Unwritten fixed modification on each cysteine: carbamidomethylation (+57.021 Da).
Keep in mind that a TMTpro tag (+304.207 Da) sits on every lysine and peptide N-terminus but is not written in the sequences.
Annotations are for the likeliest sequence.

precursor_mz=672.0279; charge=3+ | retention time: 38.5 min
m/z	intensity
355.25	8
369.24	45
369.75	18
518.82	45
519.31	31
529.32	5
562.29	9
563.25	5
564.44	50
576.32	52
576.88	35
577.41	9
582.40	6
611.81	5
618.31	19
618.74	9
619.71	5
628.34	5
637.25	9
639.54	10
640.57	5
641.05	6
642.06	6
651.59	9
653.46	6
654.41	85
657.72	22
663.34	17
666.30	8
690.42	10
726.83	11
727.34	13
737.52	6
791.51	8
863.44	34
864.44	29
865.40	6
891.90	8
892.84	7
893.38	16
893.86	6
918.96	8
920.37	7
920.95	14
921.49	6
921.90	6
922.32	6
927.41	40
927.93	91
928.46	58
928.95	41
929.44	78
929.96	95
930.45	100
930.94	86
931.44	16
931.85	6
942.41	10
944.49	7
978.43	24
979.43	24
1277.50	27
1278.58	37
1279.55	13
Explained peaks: y5 = 562.29, y8 = 863.44, y9 = 978.43, y12 = 1277.50, y12(2+) = 639.54, b1 = 737.52, b1(2+) = 369.24, b4(2+) = 518.82, b5(2+) = 576.32, b6(2+) = 611.81, b8(2+) = 727.34, b11(2+) = 891.90, b12(2+) = 920.95, b7-H2O(2+) = 653.46, prec-H2O(3+) = 666.30
Shortlist:
#1 KPSDDATEQTTGR (prob. 0.99)
PTMs: only the fixed ones
Bond coverage: 7 of 12
Order not shown by the fragments: P2-D4, T7-E8, Q9-T11

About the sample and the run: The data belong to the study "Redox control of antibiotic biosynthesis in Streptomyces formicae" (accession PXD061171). Sample: Streptomyces formicae. Sample details: material: whole-cell biomass; medium: SFM agar; time: 5 days growth. The protease used was trypsin. For these measurements the instrument was Orbitrap Eclipse and fragmentation was done by CID. Expect fragment mass errors of up to 0.5 m/z.